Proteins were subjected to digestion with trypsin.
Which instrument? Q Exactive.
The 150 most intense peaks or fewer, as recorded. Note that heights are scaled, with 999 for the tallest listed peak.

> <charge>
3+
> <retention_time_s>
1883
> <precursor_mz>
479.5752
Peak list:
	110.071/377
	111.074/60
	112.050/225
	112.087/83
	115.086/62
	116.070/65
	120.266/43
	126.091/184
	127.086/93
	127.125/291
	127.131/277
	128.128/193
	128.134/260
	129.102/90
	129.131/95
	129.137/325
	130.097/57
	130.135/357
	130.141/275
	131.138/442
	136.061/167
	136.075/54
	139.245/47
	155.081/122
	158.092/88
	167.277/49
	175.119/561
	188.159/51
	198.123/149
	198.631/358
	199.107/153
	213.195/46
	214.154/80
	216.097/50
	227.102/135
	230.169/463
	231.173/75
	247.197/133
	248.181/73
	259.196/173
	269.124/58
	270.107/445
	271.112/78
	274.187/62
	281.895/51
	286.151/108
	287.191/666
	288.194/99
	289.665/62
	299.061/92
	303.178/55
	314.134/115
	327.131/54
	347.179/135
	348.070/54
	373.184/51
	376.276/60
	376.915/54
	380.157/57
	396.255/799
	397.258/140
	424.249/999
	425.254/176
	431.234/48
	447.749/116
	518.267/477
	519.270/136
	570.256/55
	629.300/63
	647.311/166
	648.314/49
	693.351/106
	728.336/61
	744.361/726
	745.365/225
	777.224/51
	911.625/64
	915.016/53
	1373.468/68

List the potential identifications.
[TMT6plex]-GHPGDPESQQR
Confidence: confident, 99%

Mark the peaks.
m/z 424.25: b2
m/z 396.26: a2
m/z 744.36: y6
m/z 287.19: b1
m/z 175.12: y1
m/z 518.27: y4
m/z 230.17: cleaved tag
m/z 270.11: PGD internal
m/z 131.14: reporter ion
m/z 110.07: immonium H
m/z 130.14: reporter ion
m/z 129.14: reporter ion
m/z 127.13: reporter ion
m/z 127.13: reporter ion
m/z 130.14: reporter ion
m/z 128.13: reporter ion
m/z 745.37: y6 13C
m/z 128.13: reporter ion
m/z 425.25: b2 13C
m/z 259.20: a1
m/z 647.31: y5
m/z 199.11: PE-CO internal
m/z 397.26: a2 13C
m/z 519.27: y4 13C
m/z 347.18: b5²⁺
m/z 227.10: PE internal
m/z 155.08: PG internal
m/z 314.13: PES internal
m/z 286.15: y2-NH3
m/z 693.35: b5
m/z 288.19: b1 13C
m/z 129.13: reporter ion
m/z 127.09: PG-CO internal
m/z 158.09: y1-NH3
m/z 112.09: immonium R-NH3
m/z 271.11: PGD internal 13C
m/z 231.17: cleaved tag 13C
m/z 629.30: y5-H2O
m/z 289.67: b4²⁺
m/z 111.07: immonium H 13C
m/z 303.18: y2
m/z 216.10: SQ internal
m/z 648.31: y5 13C
m/z 431.23: y3

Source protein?
Talin-1 (TLN1, Q9Y490), residues 1174 to 1184.

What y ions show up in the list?
y1, y2, y3, y4, y5 and y6.

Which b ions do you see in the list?
b1, b2, b4 and b5.